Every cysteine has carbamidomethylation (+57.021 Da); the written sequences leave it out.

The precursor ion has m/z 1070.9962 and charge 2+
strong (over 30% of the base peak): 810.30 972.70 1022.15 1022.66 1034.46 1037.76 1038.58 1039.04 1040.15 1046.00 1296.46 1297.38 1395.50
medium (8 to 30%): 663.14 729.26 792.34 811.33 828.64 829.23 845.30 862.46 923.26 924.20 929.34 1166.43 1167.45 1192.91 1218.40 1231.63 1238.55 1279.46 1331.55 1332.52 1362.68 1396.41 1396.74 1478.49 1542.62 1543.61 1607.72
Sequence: NVAENAFVEDELFEQQMK, 99%
Monoisotopic mass: 2139.9783 Da
Precursor error: -0.2 ppm
Share of listed intensity explained: 40%
Bonds covered: 9 of 17
Organism: Saccharomyces cerevisiae
Neutral mass: 2139.978 Da
Residues whose order the peaks leave open: N1-A3, E4-A6, D10-E11, Q15-K18
Annotated peaks: 663.14 y5 | 810.30 y6 | 923.26 y7 | 1167.45 y9 | 1296.46 y10 | 1395.50 y11 | 1542.62 y12 | 929.34 y15²⁺ | 845.30 b8 | 1218.40 b11 | 1331.55 b12 | 1478.49 b13 | 1607.72 b14 | 792.34 y6-H2O | 1279.46 y10-NH3 | 729.26 b7-NH3 | 811.33 y6 M+1 | 1297.38 y10 M+1 | 1396.41 y11 M+1 | 1543.61 y12 M+1

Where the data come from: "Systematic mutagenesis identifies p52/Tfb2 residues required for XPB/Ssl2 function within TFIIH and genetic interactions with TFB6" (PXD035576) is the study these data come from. Sample source (organism): Saccharomyces cerevisiae. Proteolytic enzyme: trypsin. The instrument used was Orbitrap Eclipse. The fragment scans are low resolution (about ±0.5 m/z).